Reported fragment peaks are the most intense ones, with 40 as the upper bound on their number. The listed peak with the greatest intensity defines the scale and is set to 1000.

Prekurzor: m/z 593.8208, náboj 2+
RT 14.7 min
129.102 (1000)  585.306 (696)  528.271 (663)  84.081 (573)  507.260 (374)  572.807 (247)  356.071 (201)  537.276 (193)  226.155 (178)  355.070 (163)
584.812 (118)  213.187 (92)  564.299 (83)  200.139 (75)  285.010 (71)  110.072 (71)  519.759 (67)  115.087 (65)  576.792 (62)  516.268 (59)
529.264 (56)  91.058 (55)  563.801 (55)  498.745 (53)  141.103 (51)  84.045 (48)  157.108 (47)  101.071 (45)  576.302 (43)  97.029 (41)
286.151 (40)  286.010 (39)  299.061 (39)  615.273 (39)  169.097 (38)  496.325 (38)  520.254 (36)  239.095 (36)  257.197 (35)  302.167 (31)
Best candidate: REEAERQRL 80% or other 20%
Measured neutral mass: 1185.627 Da
Fragment annotation: {"prec-NH3++": 585.306, "b8++": 528.271, "y8-NH3++": 507.260, "prec-H2O++": 584.812, "b8-NH3++": 519.759, "imm E-H2O": 84.045, "imm Q": 101.071, "b2": 286.151, "b5": 615.273}

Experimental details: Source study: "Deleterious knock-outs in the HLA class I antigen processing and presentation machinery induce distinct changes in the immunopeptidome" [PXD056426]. organism=Homo sapiens. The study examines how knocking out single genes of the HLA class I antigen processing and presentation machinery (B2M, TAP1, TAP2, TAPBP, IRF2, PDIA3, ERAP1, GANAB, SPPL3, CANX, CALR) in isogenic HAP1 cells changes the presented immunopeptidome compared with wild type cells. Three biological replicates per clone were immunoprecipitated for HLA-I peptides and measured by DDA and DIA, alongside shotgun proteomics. Sample details: strain: HAP1; material: cultured cells; extract: HLA class I immunopeptides (W6/32 immunoprecipitation). The workflow contained no protease digestion step. MS instrument: Q Exactive HF | fragmentation: HCD.